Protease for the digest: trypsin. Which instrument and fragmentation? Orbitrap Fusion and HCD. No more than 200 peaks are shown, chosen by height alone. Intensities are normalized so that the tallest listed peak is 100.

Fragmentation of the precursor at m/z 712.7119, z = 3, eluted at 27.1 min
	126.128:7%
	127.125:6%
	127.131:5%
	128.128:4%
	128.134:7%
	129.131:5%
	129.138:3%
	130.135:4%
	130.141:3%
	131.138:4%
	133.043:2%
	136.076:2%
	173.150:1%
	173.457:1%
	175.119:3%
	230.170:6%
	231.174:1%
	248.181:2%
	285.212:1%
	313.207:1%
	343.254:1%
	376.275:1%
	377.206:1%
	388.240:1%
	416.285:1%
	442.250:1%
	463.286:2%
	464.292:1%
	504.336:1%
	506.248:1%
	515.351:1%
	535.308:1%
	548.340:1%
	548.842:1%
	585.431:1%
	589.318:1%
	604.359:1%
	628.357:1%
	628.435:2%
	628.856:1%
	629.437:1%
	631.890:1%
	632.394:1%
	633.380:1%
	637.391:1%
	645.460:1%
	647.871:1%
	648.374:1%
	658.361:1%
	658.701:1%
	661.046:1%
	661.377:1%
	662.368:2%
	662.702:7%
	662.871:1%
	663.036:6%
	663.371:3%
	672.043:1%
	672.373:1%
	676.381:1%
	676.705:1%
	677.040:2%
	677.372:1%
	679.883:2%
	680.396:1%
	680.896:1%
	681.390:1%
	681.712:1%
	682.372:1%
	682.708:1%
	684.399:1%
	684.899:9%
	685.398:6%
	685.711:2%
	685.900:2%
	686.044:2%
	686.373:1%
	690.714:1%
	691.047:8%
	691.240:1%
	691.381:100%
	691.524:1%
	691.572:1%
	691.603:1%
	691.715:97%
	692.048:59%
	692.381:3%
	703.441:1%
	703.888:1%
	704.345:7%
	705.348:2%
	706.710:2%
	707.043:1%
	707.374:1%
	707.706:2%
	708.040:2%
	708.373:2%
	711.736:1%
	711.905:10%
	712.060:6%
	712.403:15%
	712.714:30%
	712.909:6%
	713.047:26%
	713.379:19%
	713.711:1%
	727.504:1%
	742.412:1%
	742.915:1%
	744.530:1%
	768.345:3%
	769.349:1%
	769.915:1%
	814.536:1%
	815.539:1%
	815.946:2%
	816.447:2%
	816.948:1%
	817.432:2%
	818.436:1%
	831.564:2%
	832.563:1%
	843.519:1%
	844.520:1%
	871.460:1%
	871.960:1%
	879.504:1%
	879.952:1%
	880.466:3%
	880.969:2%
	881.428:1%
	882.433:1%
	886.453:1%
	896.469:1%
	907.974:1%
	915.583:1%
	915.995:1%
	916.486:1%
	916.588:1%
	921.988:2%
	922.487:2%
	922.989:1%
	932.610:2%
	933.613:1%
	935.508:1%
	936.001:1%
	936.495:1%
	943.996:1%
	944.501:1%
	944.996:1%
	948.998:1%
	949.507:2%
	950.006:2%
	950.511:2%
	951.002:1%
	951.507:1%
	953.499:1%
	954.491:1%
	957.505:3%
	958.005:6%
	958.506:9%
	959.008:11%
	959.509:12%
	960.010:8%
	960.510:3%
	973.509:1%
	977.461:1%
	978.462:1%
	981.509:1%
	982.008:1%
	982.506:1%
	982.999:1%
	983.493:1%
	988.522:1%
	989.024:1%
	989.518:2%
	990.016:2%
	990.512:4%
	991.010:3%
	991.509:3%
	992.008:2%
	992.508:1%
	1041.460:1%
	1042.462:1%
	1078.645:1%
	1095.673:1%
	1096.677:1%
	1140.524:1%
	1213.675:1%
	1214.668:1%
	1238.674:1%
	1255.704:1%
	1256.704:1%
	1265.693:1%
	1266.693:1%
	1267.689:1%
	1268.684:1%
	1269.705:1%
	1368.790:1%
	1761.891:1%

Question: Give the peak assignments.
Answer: y1 at 175.119, y3 at 645.460, y4 at 744.530, y5 at 831.564, y5^2 at 416.285, y6 at 932.610, y7 at 1095.673, y7^2 at 548.340, y8 at 1255.704, y8^2 at 628.357, y9 at 1368.790, y9^2 at 684.899, y10^2 at 742.412, y11^2 at 815.946, y12^2 at 880.466, b1 at 377.206, b2 at 506.248, b4 at 768.345, b5 at 881.428, b6 at 1041.460, b12^2 at 981.509, y2-NH3 at 515.351, y3-NH3 at 628.435, y4-NH3 at 727.504, y5-NH3 at 814.536, y6-NH3 at 915.583, y7-NH3 at 1078.645, y8-NH3 at 1238.674, y9-NH3^2 at 676.381, y12-H2O^2 at 871.460, b2-CH4SO at 442.250, b3-CH4SO at 589.318, b4-CH4SO at 704.345, b5-CH4SO at 817.432, b6-CH4SO at 977.461, b7-CH4SO at 1140.524, precursor-CH4SO^3 at 691.381, precursor-H2O^3 at 706.710, precursor^3 at 712.714, C(cam) immonium at 133.043, Y immonium at 136.076, whole tag at 230.170, reporter ion at 126.128, reporter ion at 127.125, reporter ion at 127.131, reporter ion at 128.128, reporter ion at 128.134, reporter ion at 129.131, reporter ion at 129.138, reporter ion at 130.135, reporter ion at 130.141, reporter ion at 131.138, whole tag 13C at 231.174, y7^2 13C at 548.842, y8^2 13C at 628.856, y3-NH3 13C at 629.437, y9^2 13C at 685.398, y9^2 13C2 at 685.900, b4-CH4SO 13C at 705.348, precursor-H2O^3 13C at 707.043, precursor-H2O^3 13C2 at 707.374, precursor-H2O^3 13C3 at 707.706, precursor^3 13C at 713.047, precursor^3 13C2 at 713.379, precursor^3 13C3 at 713.711, y10^2 13C at 742.915, b4 13C at 769.349, y5-NH3 13C at 815.539, y11^2 13C at 816.447, y11^2 13C2 at 816.948, b5-CH4SO 13C at 818.436, y5 13C at 832.563, y12-H2O^2 13C at 871.960, y12^2 13C at 880.969, b5 13C at 882.433, y6-NH3 13C at 916.588, y6 13C at 933.613, b6-CH4SO 13C at 978.462, b12^2 13C at 982.008, b12^2 13C2 at 982.506, b12^2 13C3 at 982.999, b6 13C at 1042.462, y7 13C at 1096.677, y8 13C at 1256.704

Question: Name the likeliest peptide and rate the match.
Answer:
- [TMT6plex]-M[Oxidation]EFDIC[Carbamidomethyl]YTSVLK[TMT6plex]R: 0.99

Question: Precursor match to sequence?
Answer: The calculated value is m/z 712.7126, and the resulting error is -1.0 ppm.

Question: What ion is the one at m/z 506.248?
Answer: m/z 506.248 is assigned as b2, that is, the first 2 residues (ME), charge 1+.

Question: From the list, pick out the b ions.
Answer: b1, b2, b4, b5, b6 and b12.

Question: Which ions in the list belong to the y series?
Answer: y1, y3, y4, y5, y6, y7, y8, y9, y10, y11 and y12.